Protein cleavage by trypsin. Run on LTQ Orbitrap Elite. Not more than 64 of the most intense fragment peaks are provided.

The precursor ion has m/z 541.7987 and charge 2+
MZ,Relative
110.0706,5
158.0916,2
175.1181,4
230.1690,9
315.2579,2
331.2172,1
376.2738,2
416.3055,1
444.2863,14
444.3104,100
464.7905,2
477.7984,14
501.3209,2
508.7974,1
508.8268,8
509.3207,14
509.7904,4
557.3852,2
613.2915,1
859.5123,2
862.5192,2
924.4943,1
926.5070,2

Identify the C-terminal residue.
Arginine, i.e. R.

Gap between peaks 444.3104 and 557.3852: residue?
Observed 113.0748, residue mass 113.0841, matched to leucine or isoleucine (L/I).

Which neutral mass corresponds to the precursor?
Neutral mass = 2 × (m/z − 1.00728) = 1081.583 Da.

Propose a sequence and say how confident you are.
[TMT6plex]-TILM[Oxidation]M[Oxidation]GR
Probability correct: 98%

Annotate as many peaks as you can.
| m/z | ion |
|---|---|
| 444.3104 | b2+ |
| 230.1690 | cleaved tag |
| 175.1181 | y1+ |
| 557.3852 | b3+ |
| 158.0916 | y1-NH3+ |
| 416.3055 | a2+ |
| 331.2172 | b1+ |

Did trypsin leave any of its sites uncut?
Zero missed sites.